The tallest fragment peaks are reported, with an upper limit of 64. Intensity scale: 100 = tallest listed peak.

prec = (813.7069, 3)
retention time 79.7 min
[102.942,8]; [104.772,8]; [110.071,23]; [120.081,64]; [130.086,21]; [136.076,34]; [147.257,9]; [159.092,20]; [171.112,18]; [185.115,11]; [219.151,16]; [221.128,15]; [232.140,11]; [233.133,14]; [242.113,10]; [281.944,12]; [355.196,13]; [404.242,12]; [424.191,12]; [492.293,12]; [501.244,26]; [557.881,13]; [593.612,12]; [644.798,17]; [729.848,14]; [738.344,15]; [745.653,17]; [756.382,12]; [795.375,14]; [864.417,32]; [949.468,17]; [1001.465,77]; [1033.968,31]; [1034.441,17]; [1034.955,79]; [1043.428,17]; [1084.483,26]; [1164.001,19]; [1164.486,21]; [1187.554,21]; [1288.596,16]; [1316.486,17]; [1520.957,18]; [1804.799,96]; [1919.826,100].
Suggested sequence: IGTTFN[Deamidated]SQDWTWHQDEIFGR
Confidence in the match: likely, 80%
Runners-up: IGTTFNSQ[Deamidated]DWTWHQDEIFGR, long shot, 5%
The peaks do not settle the modification site.
From protein: Male fertility factor kl5 (kl-5, Q5LJN5); Species: Drosophila melanogaster; Measured neutral mass: 2438.099 Da
Peak assignments under the best match: 110.071 is imm H, 120.081 is imm F, 159.092 is imm W, 171.112 is b(2), 232.140 is y(2), 355.196 is b(4)-H2O, 492.293 is y(4), 501.244 is y(8)^2+, 644.798 is y(10)^2+, 795.375 is y(12)^2+, 864.417 is y(7), 1001.465 is y(8), 1033.968 is y(16)^2+, 1084.483 is y(17)^2+, 1187.554 is y(9), 1288.596 is y(10), 1804.799 is y(14), 1919.826 is y(15)

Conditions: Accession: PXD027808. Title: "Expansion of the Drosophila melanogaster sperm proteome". The sample was prepared from Drosophila melanogaster. Sperm in LDS buffer with reducing agent, 1D SDS-PAGE, in-gel trypsin digestion; nano C18 EASY-spray column, 120 min acetonitrile gradient; Q Exactive, data-dependent Top 20 MS/MS. The sample: strain: w1118; material: sperm from seminal vesicles; time: 7 days old; medium: cornmeal medium. Proteolysis was carried out with trypsin. The instrument in this experiment was Q Exactive.